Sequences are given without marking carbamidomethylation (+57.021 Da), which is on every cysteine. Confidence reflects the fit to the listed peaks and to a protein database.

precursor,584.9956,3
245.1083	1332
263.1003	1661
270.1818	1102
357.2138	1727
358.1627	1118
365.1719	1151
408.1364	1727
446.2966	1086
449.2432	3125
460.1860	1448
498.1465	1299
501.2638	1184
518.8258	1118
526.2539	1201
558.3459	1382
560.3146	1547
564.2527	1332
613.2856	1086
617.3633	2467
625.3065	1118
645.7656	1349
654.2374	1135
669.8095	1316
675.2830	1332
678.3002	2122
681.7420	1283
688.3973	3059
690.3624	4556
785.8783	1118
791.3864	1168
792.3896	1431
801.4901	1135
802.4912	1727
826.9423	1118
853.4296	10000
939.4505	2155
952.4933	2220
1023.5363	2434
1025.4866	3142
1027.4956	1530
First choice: IKDFLLAVYDEISVK
Confidence: confident, 99%
Alternative assignments: none
Mods: none
Elemental formula: C83H133N17O24
Calculated mass: 1751.9709 Da
Share of listed intensity explained: 38%
Order not fixed by the main ion series: I1-D3, F4-L5, D10-E11, I12-K15
Fragment assignments: y7 853.43, y6 690.36, b5 617.36, y9 1023.54, y8 952.49, b3 357.21, YDE internal 408.14, b7 801.49, DEI internal 358.16, y4 446.30

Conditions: Enzymatic digestion was performed using trypsin. Run on timsTOF Pro.